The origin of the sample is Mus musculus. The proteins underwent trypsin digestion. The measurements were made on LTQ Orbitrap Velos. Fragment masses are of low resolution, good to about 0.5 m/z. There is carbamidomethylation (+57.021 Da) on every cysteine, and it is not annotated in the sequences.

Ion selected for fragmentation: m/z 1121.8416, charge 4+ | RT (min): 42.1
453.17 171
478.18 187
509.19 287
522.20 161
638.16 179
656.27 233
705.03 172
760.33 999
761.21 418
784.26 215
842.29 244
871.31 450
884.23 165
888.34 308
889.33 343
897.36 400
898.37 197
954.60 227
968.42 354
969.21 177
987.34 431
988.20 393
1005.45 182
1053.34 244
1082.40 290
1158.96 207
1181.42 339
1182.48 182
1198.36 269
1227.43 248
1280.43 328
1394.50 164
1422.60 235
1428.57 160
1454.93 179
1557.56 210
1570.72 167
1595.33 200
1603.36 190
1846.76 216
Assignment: IKVSVEQIANVVLYSSDYYVKPVASEETQEKVQPNSTLTK
ID confidence: good
Molecular formula: C200H323N49O67; Precursor error: -0.0 ppm; Cleavages seen: 12 of 39; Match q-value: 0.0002; Protein: S-arrestin (Sag, P20443); Organism: Mus musculus; Neutral mass: 4483.337 Da; Order not fixed by the main ion series: I1-E6, L13-Y18, Y19-A24, S25-K31, P34-K40
Marked peaks:
453.17 171 ?
478.18 187 ?
509.19 287 b5-H2O
522.20 161 ?
638.16 179 b6-H2O
656.27 233 b6
705.03 172 ?
760.33 999 y7
761.21 418 y7 isotope
784.26 215 b7
842.29 244 ?
871.31 450 y8-NH3
884.23 165 ?
888.34 308 y8
889.33 343 b24³⁺
897.36 400 b8
898.37 197 b8 isotope
954.60 227 ?
968.42 354 b9
969.21 177 ?
987.34 431 y9
988.20 393 ?
1005.45 182 b18²⁺
1053.34 244 ?
1082.40 290 b10
1158.96 207 ?
1181.42 339 b11
1182.48 182 b11 isotope
1198.36 269 ?
1227.43 248 y11-NH3
1280.43 328 b12
1394.50 164 ?
1422.60 235 ?
1428.57 160 ?
1454.93 179 ?
1557.56 210 ?
1570.72 167 ?
1595.33 200 ?
1603.36 190 ?
1846.76 216 ?